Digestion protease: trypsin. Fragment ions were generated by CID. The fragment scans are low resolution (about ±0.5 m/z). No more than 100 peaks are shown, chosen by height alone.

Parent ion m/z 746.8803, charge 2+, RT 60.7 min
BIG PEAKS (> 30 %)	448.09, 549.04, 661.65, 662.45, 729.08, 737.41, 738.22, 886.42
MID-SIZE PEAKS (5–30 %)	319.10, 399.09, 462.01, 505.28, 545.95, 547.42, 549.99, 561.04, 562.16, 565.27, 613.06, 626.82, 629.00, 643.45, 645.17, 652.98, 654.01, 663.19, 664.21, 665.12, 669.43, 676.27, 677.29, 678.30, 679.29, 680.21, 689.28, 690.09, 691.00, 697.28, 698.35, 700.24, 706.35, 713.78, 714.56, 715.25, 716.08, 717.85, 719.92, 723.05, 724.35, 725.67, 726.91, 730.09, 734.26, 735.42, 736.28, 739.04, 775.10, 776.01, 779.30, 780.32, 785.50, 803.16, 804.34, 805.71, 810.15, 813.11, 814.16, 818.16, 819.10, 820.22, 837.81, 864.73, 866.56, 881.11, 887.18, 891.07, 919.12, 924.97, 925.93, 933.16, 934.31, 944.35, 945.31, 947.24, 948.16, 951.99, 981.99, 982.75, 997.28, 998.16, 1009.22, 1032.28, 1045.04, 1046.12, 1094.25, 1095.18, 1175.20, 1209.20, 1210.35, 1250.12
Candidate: VALDFEQELETAK
P(correct): 0.99
Runners-up: none
Chemical formula: C66H105N15O24; Theoretical neutral mass: 1491.7457 Da; Precursor error: +0.2 ppm; Matched intensity: 24%; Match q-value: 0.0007; Precursor neutral mass: 1491.746 Da; Specificity: one end was not made by the enzyme
Identified fragments: y11^2 661.65 | precursor-H2O^2 737.41 | y4 448.09 | y8 947.24 | y7 818.16 | y6 690.09 | y9 1094.25 | y8 iso1 948.16 | y5 561.04 | b7 803.16 | y7 iso1 819.10 | y3 319.10 | b4 399.09 | y12^2 697.28